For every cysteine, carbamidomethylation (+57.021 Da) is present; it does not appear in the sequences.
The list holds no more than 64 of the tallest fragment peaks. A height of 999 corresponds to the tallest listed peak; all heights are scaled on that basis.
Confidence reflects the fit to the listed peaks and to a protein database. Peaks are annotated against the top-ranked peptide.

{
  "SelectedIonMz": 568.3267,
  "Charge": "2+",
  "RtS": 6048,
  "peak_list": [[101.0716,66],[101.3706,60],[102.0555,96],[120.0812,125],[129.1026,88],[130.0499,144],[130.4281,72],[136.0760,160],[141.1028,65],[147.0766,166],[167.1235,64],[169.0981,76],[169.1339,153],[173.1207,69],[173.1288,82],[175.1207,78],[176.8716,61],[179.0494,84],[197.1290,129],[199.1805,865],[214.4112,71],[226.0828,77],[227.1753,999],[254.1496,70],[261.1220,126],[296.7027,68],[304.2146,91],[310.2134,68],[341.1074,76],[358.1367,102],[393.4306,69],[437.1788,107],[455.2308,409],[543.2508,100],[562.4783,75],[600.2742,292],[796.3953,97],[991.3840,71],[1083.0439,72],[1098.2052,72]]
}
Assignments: 101.0716 imm Q | 130.0499 y1-NH3 | 141.1028 internal PA-CO | 147.0766 y1 | 169.0981 internal PA | 169.1339 internal PV-CO | 197.1290 internal PV | 199.1805 a2 | 227.1753 b2 | 254.1496 internal PVG | 261.1220 y2 | 310.2134 internal LPV | 358.1367 y4-NH3 | 543.2508 y6 | 600.2742 y7 | 796.3953 y9
Best candidate: LILPVGPAGGNQ
Posterior probability: 99%
Not ruled out: none in contention
Chemical formula: C51H86N14O15; Calculated monoisotopic mass: 1134.6397 Da; Precursor error: -0.8 ppm; Intensity explained: 61%; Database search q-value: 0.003; Protein: Protein-L-isoaspartate(D-aspartate) O-methyltransferase (PCMT1, P22061); Species: Homo sapiens; Termini: one end was not made by the enzyme; Residues the ladder does not order: P4-V5, P7-G10

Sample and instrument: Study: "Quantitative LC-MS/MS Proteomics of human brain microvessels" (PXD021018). Sample organism: Homo sapiens. Label-free quantitative proteomics of microvessels isolated from human brain samples to measure drug-metabolizing enzymes, transporters and other proteins for use in physiologically based pharmacokinetic models. The samples are individual donor brains. Sample conditions: material: brain microvessels; extract: tryptic peptides (FASP). The proteins underwent trypsin digestion. Instrument: Q Exactive HF (fragmentation by HCD).